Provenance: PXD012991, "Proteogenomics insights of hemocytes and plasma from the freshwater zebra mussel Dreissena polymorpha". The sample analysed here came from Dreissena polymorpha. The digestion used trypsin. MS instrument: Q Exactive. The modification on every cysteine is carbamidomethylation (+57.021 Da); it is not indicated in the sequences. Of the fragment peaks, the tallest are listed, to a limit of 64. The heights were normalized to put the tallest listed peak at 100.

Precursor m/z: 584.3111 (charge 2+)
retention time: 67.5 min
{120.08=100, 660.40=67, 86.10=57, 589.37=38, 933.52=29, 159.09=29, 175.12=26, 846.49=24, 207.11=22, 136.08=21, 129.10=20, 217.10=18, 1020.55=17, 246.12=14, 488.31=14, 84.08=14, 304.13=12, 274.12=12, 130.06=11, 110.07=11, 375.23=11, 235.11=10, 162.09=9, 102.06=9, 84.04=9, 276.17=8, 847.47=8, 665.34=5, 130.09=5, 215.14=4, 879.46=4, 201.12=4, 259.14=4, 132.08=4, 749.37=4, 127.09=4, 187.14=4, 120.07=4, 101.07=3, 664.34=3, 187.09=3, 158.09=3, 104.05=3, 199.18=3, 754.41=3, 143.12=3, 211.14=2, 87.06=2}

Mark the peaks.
[(86.10, "immonium L/I"), (120.08, "immonium F"), (158.09, "y1-NH3"), (159.09, "immonium W"), (175.12, "y1"), (187.14, "int TL-CO"), (201.12, "int VT"), (207.11, "a2"), (215.14, "int TL"), (217.10, "b2-H2O"), (235.11, "b2"), (246.12, "int SW-CO"), (259.14, "y2-NH3"), (274.12, "int SW"), (276.17, "y2"), (304.13, "b3-H2O"), (375.23, "y3"), (488.31, "y4"), (589.37, "y5"), (660.40, "y6"), (846.49, "y7"), (933.52, "y8"), (1020.55, "y9")]

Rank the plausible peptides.
FSSWATLVTR
ID confidence: very strong
Other candidates: none in contention

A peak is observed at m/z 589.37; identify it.
The ion at m/z 589.37 is y5, corresponding to the last 5 residues (TLVTR), charge 1+.

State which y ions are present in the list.
y1, y2, y3, y4, y5, y6, y7, y8 and y9.

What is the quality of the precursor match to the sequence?
The deviation from the calculated m/z of 584.3115 is -0.7 ppm.